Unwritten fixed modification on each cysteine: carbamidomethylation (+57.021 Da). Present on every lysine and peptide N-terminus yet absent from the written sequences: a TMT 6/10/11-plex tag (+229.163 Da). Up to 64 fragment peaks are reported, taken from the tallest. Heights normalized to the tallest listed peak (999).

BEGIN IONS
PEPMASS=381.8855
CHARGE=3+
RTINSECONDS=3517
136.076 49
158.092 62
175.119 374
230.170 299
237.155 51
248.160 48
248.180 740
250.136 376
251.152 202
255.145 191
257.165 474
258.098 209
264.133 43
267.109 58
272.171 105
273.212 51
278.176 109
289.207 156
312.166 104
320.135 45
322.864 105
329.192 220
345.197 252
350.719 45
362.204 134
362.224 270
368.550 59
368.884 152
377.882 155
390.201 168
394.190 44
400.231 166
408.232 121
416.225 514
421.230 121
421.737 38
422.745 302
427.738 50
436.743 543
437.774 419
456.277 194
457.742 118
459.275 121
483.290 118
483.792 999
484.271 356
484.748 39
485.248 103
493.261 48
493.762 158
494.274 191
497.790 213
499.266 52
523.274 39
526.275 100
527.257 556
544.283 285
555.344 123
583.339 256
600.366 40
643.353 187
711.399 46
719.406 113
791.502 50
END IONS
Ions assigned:
  527.26 y5-NH3
  436.74 b6++
  416.23 y4
  175.12 y1
  484.27 b2-NH3
  230.17 intact tag
  544.28 y5
  583.34 b3-NH3
  345.20 b1
  329.19 y3
  251.15 b2++
  255.15 y2-NH3
  643.35 y6
  400.23 y7++
  408.23 b5++
  483.29 b2-H2O
  272.17 y2
  312.17 y3-NH3
  526.28 y5-H2O
  158.09 y1-NH3
  427.74 b6-H2O++
  711.40 b4-NH3
  264.13 y5-NH3++
  600.37 b3
Top candidate: N[+0.9840]RVQSGPR
Certainty: 0.99
Modifications: deamidation on N1; Calculated mass: 1142.6359 Da; Mass error: -1.1 ppm; Bonds covered: 7 of 7; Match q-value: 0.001; Source protein: Malectin (MLEC, Q14165); Position in protein: 252-259; Protein's organism: Homo sapiens

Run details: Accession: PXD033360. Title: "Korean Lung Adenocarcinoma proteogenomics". The material is from Homo sapiens. Sample details: material: lung tissue; clinical group: never-smoker lung adenocarcinoma without EGFR or ALK alteration; extract: tryptic peptides, high-pH reversed-phase fraction, global proteome; fraction: 15. Cleaved with trypsin. Acquisition details: instrument Q Exactive, fragmentation HCD.